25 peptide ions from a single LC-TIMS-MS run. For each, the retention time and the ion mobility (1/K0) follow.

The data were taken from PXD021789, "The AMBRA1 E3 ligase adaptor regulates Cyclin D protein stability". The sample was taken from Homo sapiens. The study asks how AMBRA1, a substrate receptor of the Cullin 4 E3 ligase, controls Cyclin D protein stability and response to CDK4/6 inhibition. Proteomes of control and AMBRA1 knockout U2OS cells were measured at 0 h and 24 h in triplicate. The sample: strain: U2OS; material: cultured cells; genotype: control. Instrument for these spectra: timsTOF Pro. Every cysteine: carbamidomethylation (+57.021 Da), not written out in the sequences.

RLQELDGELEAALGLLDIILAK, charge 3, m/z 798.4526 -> 1/K0 1.063, RT 47.0 min
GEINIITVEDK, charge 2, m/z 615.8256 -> 1/K0 0.937, RT 15.6 min
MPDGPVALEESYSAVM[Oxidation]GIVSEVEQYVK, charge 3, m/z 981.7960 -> 1/K0 1.149, RT 46.9 min
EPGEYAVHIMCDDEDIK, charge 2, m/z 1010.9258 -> 1/K0 1.185, RT 19.1 min
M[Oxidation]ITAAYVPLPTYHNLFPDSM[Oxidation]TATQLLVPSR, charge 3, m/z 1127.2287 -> 1/K0 1.111, RT 33.1 min
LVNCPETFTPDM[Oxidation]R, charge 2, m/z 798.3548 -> 1/K0 1.032, RT 14.8 min
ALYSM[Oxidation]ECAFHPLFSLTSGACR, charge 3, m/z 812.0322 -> 1/K0 0.972, RT 26.6 min
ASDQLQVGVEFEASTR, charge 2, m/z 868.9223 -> 1/K0 1.091, RT 21.1 min
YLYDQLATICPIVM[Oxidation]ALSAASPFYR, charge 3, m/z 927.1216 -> 1/K0 1.022, RT 42.9 min
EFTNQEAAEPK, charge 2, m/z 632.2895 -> 1/K0 0.931, RT 6.8 min
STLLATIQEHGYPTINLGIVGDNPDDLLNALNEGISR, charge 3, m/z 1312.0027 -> 1/K0 1.210, RT 39.2 min
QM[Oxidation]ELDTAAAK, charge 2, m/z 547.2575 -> 1/K0 0.877, RT 4.7 min
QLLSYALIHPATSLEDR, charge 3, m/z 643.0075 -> 1/K0 0.929, RT 24.4 min
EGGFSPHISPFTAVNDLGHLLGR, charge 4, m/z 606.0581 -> 1/K0 0.926, RT 33.2 min
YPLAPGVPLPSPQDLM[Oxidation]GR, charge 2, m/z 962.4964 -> 1/K0 1.153, RT 27.2 min
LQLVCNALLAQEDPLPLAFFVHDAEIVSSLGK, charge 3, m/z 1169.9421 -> 1/K0 1.155, RT 44.5 min
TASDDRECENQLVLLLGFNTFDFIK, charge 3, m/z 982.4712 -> 1/K0 1.042, RT 39.7 min
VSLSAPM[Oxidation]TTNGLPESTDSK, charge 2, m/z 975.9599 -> 1/K0 1.135, RT 16.3 min
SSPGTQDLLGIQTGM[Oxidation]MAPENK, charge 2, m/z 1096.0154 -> 1/K0 1.214, RT 21.5 min
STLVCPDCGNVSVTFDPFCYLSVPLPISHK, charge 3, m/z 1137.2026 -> 1/K0 1.103, RT 38.3 min
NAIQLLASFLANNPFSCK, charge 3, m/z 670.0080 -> 1/K0 0.956, RT 44.4 min
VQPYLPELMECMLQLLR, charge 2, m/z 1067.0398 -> 1/K0 1.224, RT 46.9 min
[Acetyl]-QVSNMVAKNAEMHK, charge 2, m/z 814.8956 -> 1/K0 1.035, RT 11.7 min
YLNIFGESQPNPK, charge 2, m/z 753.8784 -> 1/K0 1.022, RT 20.9 min
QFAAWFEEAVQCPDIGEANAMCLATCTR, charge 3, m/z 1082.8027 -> 1/K0 1.165, RT 35.0 min